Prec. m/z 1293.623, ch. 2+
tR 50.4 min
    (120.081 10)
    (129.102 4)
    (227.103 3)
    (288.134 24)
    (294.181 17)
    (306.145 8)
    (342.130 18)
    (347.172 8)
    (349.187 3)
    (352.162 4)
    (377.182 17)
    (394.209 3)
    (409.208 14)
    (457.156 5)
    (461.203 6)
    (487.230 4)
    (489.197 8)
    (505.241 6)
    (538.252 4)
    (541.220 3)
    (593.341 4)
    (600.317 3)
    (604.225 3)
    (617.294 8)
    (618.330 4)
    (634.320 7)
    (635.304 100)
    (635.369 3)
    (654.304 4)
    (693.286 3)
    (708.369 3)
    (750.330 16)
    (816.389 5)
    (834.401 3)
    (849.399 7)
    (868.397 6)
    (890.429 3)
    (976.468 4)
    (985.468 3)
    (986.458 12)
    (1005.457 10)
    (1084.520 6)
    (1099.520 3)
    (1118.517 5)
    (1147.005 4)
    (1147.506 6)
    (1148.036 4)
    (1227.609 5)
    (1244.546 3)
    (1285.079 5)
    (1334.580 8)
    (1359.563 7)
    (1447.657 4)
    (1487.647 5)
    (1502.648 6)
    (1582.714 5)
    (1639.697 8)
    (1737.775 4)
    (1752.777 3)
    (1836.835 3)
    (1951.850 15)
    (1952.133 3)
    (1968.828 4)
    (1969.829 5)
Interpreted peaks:
635.304 → y5
288.134 → b3-H2O
342.130 → int. DPE
294.181 → y2
377.182 → b4
750.330 → y6
409.208 → y3
986.458 → y8
120.081 → immonium F
617.294 → y5-H2O
306.145 → b3
489.197 → int. PEN[Deamidated]F
347.172 → int. FAQ
849.399 → y7
505.241 → b5
457.156 → int. DPEN[Deamidated]
816.389 → b8-H2O
618.330 → b6
487.230 → b5-H2O
976.468 → b17++
538.252 → y4
129.102 → y1-H2O
352.162 → int. HVD
227.103 → int. PE
600.317 → b6-H2O
541.220 → int. HC[Carbamidomethyl]DK
834.401 → b8
349.187 → a4
Sequences that fit:
1. GTFAQLSELHC[Carbamidomethyl]DKLHVDPEN[Deamidated]FK [99%]
PTMs: carbamidomethylation on C11 and deamidation on N20; Formula: C114H172N30O37S; Theoretical neutral mass: 2585.2220 Da; Share of listed intensity explained: 64%; Stretches of unproven order: G1-F3, S7-E8, L9-L14, F21-K22

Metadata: Sample species: Homo sapiens. Experimental condition: clinical group: histologically normal; time: fetal; material: liver; extract: basic reversed-phase peptide fractionation; method: basic reversed-phase fractionation, LTQ Orbitrap Elite; fraction: 14. Protease for the digest: trypsin. The experiment used HCD for fragmentation.